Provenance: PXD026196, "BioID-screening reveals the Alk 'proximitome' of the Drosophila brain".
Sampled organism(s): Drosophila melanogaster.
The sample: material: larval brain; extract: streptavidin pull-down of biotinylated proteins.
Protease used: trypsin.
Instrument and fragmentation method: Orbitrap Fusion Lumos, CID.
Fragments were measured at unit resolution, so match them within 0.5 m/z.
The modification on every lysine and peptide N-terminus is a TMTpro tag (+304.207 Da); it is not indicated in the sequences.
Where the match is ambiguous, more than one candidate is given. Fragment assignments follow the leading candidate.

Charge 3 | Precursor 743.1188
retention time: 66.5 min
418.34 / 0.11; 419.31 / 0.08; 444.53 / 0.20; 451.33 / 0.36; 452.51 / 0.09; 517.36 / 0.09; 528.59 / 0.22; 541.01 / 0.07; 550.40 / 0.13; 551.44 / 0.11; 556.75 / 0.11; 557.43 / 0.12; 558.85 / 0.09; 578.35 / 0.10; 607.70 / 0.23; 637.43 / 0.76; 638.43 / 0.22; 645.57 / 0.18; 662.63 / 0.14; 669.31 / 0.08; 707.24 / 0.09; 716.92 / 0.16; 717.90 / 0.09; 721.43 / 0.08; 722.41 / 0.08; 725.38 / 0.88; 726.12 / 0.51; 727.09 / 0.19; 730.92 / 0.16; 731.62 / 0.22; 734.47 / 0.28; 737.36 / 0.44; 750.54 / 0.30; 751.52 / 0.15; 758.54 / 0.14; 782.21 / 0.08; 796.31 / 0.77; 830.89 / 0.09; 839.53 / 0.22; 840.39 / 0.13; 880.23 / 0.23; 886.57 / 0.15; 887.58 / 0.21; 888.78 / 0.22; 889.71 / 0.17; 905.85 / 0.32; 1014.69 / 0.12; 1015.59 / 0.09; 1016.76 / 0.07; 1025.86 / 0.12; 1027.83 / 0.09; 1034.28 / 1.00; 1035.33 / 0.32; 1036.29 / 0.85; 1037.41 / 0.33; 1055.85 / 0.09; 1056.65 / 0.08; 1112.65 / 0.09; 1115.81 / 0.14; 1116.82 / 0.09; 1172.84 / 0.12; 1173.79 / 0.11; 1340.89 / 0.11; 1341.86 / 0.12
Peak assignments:
ion	m/z
y1	451.33
y2	550.40
y3	637.43
y4	750.54
y5	887.58
y5 2+	444.53
y8	1112.65
y8 2+	556.75
y9 2+	607.70
y10	1341.86
y14 2+	905.85
b1	418.34
b2	517.36
b3	645.57
b4	758.54
b5	886.57
b6	1014.69
b7	1115.81
b8	1172.84
b10	1340.89
b12 2+	796.31
b13 2+	839.53
b14-H2O 2+	880.23
y7 2+ or y12 3+	528.59
precursor-H2O 3+	737.36
y1 iso1	452.51
y3 iso1	638.43
y4 iso1	751.52
b6 iso1	1015.59
b7 iso1	1116.82
b8 iso1	1173.79
Hits: {"IVQIQQTGPAHLSVK": "99%"}
Modified residues: only the fixed ones | Formula: C88[13C]14H173N23[15N]4O27 | Calculated mass: 2226.3345 Da | Precursor error: +0.0 ppm | Bond coverage: 13 of 14 | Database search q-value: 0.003 | Source protein: Heat shock protein 27 (Hsp27, P02518) | Protein positions: 176-190